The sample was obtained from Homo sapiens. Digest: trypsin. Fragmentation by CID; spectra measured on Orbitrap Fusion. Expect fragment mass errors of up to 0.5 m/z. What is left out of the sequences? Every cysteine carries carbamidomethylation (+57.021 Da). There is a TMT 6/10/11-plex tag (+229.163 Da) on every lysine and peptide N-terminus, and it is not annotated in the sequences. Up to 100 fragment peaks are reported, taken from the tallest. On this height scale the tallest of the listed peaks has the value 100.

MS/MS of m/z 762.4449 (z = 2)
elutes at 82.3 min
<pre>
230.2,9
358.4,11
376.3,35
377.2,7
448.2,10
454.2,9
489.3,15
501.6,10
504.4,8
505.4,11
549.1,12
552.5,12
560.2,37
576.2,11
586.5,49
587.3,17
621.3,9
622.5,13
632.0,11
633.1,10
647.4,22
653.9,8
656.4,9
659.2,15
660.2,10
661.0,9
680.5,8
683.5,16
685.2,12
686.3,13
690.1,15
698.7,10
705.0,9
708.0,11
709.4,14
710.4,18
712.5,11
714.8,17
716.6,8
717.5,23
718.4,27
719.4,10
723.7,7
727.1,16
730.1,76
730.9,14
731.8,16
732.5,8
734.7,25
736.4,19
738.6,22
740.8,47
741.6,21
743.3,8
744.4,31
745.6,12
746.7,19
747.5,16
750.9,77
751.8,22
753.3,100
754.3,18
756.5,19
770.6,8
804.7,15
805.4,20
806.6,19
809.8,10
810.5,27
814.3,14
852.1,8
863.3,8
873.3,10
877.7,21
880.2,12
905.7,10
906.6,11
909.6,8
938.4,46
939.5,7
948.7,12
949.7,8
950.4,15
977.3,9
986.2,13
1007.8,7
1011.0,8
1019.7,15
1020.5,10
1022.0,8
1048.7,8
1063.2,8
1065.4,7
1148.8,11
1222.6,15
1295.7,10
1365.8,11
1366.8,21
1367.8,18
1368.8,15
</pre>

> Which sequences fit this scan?
SSTAAYQPIK (confidence 0.99)

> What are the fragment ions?
489.3 = y2, 586.5 = y3, 877.7 = y5, 948.7 = y6, 1019.7 = y7, 505.4 = b3, 576.2 = b4, 647.4 = b5, 810.5 = b6, 938.4 = b7, 1148.8 = b9, 358.4 = y1-18, 376.3 = y1 or a2, 753.3 = precursor-18^2+, 587.3 = y3 M+1, 939.5 = b7 M+1, 949.7 = y6 M+1